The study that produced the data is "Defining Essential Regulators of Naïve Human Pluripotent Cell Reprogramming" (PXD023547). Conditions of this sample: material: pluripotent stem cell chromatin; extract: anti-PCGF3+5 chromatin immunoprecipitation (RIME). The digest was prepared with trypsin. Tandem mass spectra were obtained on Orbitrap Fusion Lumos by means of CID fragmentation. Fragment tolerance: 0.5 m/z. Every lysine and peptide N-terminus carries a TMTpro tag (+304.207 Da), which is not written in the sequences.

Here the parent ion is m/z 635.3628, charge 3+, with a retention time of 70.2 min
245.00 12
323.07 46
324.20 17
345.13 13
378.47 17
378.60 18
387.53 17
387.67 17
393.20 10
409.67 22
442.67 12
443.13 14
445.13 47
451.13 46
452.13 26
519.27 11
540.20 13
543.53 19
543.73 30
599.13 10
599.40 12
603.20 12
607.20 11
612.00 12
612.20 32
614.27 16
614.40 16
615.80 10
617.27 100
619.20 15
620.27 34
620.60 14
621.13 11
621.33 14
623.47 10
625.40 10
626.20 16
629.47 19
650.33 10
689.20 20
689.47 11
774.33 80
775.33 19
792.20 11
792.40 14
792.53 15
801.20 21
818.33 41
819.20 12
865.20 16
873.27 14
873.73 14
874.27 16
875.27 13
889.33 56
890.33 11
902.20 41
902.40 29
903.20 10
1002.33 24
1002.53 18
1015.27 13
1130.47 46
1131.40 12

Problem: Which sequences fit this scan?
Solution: LTLGEALQHPFFAR
Probability correct: 0.99

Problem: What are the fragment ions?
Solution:
mz,ion
387.53,y_6^2
393.20,y_3
445.13,b_6^2
519.27,b_2
540.20,y_4
543.73,y_9^2
614.27,b_3-18
619.20,y_5-18
629.47,precursor-18^3
689.20,b_4
774.33,y_6
775.33,y_6 M+1
818.33,b_5
819.20,b_5 M+1
865.20,b_13^2
889.33,b_6
890.33,b_6 M+1
902.20,y_7
1002.33,b_7
1015.27,y_8
1130.47,b_8
1131.40,b_8 M+1

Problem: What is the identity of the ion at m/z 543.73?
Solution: The signal at m/z 543.73 corresponds to y_9^2, namely the last 9 residues (ALQHPFFAR), charge 2+.

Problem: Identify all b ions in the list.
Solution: b2, b4, b5, b6, b7, b8 and b13.

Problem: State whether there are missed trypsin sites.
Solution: None.